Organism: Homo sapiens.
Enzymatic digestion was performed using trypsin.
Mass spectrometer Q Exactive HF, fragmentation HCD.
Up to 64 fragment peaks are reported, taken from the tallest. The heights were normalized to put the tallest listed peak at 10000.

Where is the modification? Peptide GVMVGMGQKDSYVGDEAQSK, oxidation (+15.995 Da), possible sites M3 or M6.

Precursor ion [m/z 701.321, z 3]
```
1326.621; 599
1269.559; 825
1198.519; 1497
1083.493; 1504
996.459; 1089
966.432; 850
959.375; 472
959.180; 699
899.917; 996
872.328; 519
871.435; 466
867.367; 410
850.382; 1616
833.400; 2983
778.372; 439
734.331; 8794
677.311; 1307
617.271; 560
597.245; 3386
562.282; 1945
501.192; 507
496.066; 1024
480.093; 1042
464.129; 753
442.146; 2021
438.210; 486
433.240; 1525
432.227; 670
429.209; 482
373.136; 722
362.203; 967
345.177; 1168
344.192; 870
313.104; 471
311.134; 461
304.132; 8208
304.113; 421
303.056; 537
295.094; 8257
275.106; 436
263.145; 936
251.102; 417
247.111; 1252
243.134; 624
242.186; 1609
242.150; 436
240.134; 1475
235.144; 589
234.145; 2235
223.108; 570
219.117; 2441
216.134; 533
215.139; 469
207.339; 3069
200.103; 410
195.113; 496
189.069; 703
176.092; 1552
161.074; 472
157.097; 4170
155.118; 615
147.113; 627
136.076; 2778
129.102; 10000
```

M3, not M6, is consistent with b_3 at 304.132, y_16^2 at 850.382 and y_17^2 at 899.917. The site turns out to be M3: GVM(+15.99)VGMGQKDSYVGDEAQSK.

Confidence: 0.99
Ion assignments: a_2 (129.102), imm(Y) (136.076), y_1 (147.113), b_2 (157.097), int(GM-CO) (161.074), int(GM) (189.069), int(AQ) (200.103), y_2-H2O (216.134), int(VM(+15.99)-CO) (219.117), int(SY-CO) (223.108), y_2 (234.145), b_3-CH4SO (240.134), int(VM(+15.99)) (247.111), int(SY) (251.102), b_3 (304.132), y_3-H2O (344.192), y_3-NH3 (345.177), y_3 (362.203), int(GDEA) (373.136), int(GQKD) (429.209), y_4 (433.240), y_5 (562.282), y_6 (677.311), y_7 (734.331), y_8 (833.400), y_16^2 (850.382), y_17^2 (899.917), y_9 (996.459), y_10 (1083.493), y_11 (1198.519), b_12 (1269.559), y_12 (1326.621)